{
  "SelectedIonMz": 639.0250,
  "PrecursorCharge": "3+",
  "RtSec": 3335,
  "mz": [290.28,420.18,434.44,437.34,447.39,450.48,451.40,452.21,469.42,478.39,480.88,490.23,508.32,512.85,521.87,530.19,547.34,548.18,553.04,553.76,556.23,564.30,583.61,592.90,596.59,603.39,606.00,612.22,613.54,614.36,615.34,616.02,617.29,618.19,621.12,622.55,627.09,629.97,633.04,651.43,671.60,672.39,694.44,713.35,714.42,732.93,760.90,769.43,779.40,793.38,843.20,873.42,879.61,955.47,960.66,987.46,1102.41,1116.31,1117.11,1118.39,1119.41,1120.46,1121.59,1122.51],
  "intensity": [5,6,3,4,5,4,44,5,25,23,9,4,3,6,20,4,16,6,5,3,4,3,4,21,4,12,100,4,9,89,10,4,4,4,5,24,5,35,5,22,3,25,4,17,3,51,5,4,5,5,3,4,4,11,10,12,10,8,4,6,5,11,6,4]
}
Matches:
1. [TMTpro]-AAPQPSVSC[Carbamidomethyl]VYK[TMTpro], high
Modified residues: a TMTpro tag on the N-terminus, carbamidomethylation on C9 and a TMTpro tag on K12 | Elemental formula: C73[13C]14H141N17[15N]4O24S | Monoisotopic mass: 1914.0530 Da | Error: +0.1 ppm | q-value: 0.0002 | Protein match: Vitamin K-dependent gamma-carboxylase (GGCX, P38435) | Observed mass: 1914.053 Da
Peak annotations: 447.39 b2 | 451.40 y1 | 452.21 y1 13C | 469.42 b7-H2O++ | 478.39 b7++ | 480.88 y5++ | 592.90 b9-H2O++ | 613.54 y8-H2O++ | 614.36 y2 | 615.34 y2 13C | 622.55 y8++ | 651.43 b10++ | 672.39 b4 | 713.35 y3 | 714.42 y3 13C | 732.93 b11++ | 769.43 b5 | 873.42 y4 | 955.47 b7 | 960.66 y5

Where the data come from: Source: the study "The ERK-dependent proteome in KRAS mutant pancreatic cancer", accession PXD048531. Biological source: Homo sapiens. Recorded for this sample: material: cultured cells; health: pancreatic ductal adenocarcinoma (KRAS mutant); extract: total peptides (global proteome); multiplexed conditions: SCH772984 1 uM vs vehicle (DMSO), 1 h and 24 h; fraction: 8. Digestion: trypsin. The fragmentation method was CID, and the measurements were made on Orbitrap Fusion Lumos. Low-resolution MS/MS; allow 0.5 m/z on fragment masses.